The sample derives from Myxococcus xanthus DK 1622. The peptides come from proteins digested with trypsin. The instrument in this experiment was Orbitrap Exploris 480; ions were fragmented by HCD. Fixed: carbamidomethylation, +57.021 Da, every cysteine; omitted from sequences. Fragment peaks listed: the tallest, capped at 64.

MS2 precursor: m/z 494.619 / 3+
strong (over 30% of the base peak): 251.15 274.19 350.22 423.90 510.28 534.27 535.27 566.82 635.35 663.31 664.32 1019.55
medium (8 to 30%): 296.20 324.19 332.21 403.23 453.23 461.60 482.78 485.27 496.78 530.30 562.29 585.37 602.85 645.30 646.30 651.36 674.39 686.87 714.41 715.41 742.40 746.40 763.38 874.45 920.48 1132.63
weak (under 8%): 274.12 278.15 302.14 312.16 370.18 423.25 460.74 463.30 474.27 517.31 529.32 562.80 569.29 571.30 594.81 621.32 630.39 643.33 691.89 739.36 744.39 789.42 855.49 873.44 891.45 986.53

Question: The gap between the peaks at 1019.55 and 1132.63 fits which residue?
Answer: gap=113.08; residue=leucine or isoleucine (L/I); residue mass=113.08

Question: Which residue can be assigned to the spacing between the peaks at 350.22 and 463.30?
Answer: The spacing of 113.08 matches leucine or isoleucine (L/I), whose residue mass is 113.08.

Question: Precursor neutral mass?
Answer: It is 1480.835 Da, since (m/z − 1.00728) × 3 gives that value.

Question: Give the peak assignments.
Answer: y_2 = 278.15, y_8 = 920.48, y_8²⁺ = 460.74, y_9 = 1019.55, y_9²⁺ = 510.28, y_10 = 1132.63, y_10²⁺ = 566.82, y_11²⁺ = 635.35, y_11³⁺ = 423.90, y_12²⁺ = 691.89, y_12³⁺ = 461.60, b_3 = 350.22, b_4 = 463.30, b_10²⁺ = 529.32, b_11²⁺ = 602.85, b_3-H2O = 332.21

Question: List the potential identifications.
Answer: VIHIVGARPNFMK
Confidence: near certain